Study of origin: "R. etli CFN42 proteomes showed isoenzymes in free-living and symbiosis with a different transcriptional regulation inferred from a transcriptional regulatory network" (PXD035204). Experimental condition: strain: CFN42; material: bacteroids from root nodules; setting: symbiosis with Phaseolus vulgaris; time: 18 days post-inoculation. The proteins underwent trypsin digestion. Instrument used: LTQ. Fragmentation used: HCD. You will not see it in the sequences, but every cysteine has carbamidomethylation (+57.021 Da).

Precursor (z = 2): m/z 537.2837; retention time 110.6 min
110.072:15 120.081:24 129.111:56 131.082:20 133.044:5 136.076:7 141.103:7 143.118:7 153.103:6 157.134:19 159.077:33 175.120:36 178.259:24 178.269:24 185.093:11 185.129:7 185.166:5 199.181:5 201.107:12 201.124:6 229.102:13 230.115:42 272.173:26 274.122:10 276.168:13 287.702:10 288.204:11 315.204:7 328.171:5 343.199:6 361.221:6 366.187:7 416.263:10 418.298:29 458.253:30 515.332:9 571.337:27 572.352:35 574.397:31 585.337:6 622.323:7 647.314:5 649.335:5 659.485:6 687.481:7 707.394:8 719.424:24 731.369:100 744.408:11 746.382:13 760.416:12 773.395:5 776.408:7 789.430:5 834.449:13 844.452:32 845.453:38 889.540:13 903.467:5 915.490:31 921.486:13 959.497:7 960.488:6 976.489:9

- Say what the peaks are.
  * 175.120 = y1
* 272.173 = y2
* 458.253 = y3
* 571.337 = y4
* 731.369 = y5
* 366.187 = y5^2+
* 844.452 = y6
* 915.490 = y7
* 159.077 = b2
* 230.115 = b3
* 343.199 = b4
* 131.082 = a2
* 315.204 = a4
* 133.044 = imm(C(cam))

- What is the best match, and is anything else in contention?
  1. SAAICIWPR [secure]

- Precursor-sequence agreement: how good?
  With a calculated m/z of 537.2817, the error comes to +3.8 ppm.

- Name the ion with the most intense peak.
  The identity of the m/z 731.369 peak is y5: the last 5 residues (CIWPR), charge 1+.